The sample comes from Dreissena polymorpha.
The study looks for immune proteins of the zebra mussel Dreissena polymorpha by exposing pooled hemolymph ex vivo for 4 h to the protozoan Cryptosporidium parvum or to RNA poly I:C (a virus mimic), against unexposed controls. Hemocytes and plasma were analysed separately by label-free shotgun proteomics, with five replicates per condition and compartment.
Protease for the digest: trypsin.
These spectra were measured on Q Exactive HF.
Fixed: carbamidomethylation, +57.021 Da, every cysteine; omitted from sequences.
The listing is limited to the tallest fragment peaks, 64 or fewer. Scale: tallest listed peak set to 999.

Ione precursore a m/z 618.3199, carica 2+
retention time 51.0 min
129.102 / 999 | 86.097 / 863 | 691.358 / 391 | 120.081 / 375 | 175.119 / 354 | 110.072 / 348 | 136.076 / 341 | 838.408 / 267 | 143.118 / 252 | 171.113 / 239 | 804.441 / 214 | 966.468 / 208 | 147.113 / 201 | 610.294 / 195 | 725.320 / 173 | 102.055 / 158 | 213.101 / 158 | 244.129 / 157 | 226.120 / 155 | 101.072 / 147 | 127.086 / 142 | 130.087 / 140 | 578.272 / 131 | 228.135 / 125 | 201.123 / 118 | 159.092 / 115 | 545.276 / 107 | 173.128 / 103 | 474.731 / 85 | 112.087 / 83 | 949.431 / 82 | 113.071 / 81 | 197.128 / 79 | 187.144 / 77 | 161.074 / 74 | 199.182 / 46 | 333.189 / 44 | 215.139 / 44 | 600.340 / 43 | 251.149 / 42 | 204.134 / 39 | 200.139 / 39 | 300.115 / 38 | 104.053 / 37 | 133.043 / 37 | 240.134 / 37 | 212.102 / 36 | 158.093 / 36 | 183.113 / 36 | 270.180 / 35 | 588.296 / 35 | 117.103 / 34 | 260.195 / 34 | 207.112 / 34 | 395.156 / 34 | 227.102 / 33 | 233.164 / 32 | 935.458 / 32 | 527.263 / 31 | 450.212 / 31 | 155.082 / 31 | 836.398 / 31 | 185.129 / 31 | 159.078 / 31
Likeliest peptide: GLVQLDNYGTR - 99%
Modified residues: none
Calculated monoisotopic mass: 1234.6306 Da
Mass error: -4.3 ppm
Bond coverage: 7 of 10
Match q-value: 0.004
Organism: Dreissena polymorpha
Neutral mass: 1234.625 Da
Peaks accounted for: 86.097: imm L/I | 175.119: y1 | 136.076: imm Y | 838.408: y7 | 143.118: a2 | 171.113: b2 | 966.468: y8 | 610.294: y5 | 725.320: y6 | 101.072: imm Q | 474.731: y8-H2O++ | 112.087: imm R-NH3 | 949.431: y8-NH3 | 333.189: y3 | 158.093: y1-NH3 | 270.180: b3